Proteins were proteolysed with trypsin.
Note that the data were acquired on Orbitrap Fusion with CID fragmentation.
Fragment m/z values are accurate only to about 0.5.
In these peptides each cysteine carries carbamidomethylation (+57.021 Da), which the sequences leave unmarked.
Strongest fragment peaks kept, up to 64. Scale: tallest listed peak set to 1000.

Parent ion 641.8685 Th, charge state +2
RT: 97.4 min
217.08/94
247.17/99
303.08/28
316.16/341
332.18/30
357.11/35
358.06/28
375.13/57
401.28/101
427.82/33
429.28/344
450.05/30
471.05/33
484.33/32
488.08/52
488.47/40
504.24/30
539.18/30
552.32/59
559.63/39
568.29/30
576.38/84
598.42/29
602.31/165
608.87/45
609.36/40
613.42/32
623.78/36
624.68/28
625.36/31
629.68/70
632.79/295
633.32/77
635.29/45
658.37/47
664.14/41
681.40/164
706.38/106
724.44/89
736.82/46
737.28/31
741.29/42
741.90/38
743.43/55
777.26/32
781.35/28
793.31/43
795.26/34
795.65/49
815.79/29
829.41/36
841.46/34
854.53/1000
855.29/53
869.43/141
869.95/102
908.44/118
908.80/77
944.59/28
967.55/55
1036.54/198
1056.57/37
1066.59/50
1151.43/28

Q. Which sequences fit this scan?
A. SEVIPVVGDVLR - 99%

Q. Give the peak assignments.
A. 854.53 = y8+; 429.28 = b4+; 316.16 = b3+; 632.79 = prec-H2O++; 706.38 = b7-H2O+; 401.28 = a4+; 217.08 = b2+; 724.44 = b7+; 1066.59 = y10+; 658.37 = y6+; 427.82 = y8++; 625.36 = b6+; 598.42 = y11++